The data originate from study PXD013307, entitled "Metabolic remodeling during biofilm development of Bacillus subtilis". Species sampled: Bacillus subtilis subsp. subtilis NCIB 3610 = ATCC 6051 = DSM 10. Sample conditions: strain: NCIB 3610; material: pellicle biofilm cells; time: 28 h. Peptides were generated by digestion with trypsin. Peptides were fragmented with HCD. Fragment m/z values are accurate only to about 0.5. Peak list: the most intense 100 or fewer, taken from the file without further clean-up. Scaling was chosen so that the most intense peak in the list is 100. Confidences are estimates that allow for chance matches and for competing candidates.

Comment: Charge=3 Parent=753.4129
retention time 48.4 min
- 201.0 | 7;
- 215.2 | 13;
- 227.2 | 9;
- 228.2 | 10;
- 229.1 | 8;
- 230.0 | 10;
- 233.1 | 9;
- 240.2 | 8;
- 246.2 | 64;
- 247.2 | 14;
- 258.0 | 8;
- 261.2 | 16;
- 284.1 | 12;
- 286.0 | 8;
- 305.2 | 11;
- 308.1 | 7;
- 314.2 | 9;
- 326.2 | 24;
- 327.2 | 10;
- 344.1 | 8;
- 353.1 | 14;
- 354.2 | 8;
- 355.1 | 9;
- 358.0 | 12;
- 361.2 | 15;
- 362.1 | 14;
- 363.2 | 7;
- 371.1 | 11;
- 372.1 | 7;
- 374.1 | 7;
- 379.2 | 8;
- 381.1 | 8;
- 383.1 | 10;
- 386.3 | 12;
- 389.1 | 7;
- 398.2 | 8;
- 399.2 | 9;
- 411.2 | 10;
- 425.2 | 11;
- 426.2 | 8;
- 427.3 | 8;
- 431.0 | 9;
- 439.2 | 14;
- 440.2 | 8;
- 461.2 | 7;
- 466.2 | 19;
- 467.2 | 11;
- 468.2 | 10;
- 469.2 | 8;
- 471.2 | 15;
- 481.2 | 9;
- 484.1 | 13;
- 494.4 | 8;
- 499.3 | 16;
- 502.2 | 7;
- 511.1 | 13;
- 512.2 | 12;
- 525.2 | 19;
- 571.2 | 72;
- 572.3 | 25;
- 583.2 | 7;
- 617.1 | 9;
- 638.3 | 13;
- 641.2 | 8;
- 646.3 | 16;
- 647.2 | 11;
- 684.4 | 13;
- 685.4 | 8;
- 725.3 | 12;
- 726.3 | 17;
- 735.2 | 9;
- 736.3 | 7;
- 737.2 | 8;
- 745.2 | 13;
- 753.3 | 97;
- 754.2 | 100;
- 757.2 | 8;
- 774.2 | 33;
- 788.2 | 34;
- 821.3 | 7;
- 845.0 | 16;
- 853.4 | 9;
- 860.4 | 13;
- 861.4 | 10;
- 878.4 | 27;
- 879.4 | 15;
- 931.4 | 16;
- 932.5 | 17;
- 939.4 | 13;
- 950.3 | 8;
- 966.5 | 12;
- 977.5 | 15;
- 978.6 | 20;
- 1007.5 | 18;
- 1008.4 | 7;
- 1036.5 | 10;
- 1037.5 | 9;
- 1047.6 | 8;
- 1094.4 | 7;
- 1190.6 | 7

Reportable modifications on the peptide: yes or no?
No reportable modification.

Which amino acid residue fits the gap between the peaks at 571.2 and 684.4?
The two peaks differ by 113.2; this matches leucine or isoleucine (L/I), residue mass 113.1.

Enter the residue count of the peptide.
Residues: 21.

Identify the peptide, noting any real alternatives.
KGSLLFVDAYQSAGHIPIDVK
ID confidence: 99%

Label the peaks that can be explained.
246.2 y(2); 344.1 y(3)-NH3; 361.2 y(3); 499.3 b(5); 571.2 y(5); 572.3 y(5) isotope; 646.3 b(6); 684.4 y(6); 757.2 y(14)²⁺; 788.2 b(15)²⁺; 821.3 y(7); 860.4 b(8); 878.4 y(8); 879.4 y(8) isotope; 931.4 b(9); 1036.5 y(10); 1037.5 y(10) isotope; 1094.4 b(10)

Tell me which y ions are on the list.
y2, y3, y5, y6, y7, y8, y10 and y14.

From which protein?
Uncharacterized aminotransferase YcbU (ycbU, P42253), residues 174 to 194.

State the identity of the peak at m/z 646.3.
The ion b(6) gives the peak at m/z 646.3; it corresponds to the first 6 residues (KGSLLF), charge 1+.